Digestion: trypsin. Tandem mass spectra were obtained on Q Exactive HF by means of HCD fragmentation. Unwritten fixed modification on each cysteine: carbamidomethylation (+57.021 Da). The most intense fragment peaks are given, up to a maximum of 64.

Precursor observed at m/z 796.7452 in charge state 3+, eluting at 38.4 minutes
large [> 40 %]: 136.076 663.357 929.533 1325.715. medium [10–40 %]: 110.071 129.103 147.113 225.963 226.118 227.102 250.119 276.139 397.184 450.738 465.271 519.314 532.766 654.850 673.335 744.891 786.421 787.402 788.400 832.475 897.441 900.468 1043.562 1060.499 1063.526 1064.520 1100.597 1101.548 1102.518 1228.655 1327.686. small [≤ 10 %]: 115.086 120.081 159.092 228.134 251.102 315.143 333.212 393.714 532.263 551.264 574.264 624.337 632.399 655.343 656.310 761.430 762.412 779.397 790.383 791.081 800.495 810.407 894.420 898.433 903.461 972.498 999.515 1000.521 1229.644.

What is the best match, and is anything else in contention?
KM[+15.9949]PSNVINYPQGNPAELSVSVK, 99%

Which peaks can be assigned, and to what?
y1-H2O (129.10); imm. Y (136.08); y1 (147.11); PQ internal (226.12); IN internal (228.13); b2 (276.14); y3 (333.21); b7^2 (393.71); PQGN internal (397.18); b8^2 (450.74); y9^2 (465.27); y5 (519.31); b9^2 (532.26); b5 (574.26); y6 (632.40); y13-NH3^2 (654.85); b6-NH3 (656.31); y13^2 (663.36); b6 (673.34); y14^2 (744.89); b7 (786.42); precursor-NH3^3 (791.08); y8 (832.48); b8 (900.47); y9 (929.53); y19-H2O^2 (999.52); y10 (1043.56); b9 (1063.53); b9 isotope (1064.52); y11 (1100.60); y12 (1228.66); y13 (1325.72)

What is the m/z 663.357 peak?
Ion: y13^2. m/z: 663.357. Corresponds to the last 13 residues (PQGNPAELSVSVK), charge 2+.

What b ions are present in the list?
b2, b5, b6, b7, b8 and b9.

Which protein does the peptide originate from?
Soluble scavenger receptor cysteine-rich domain-containing protein SSC5D (SMAX5B_008157, A0A2U9CTD0), residues 1251 to 1272; number of other genes with the same peptide: 2.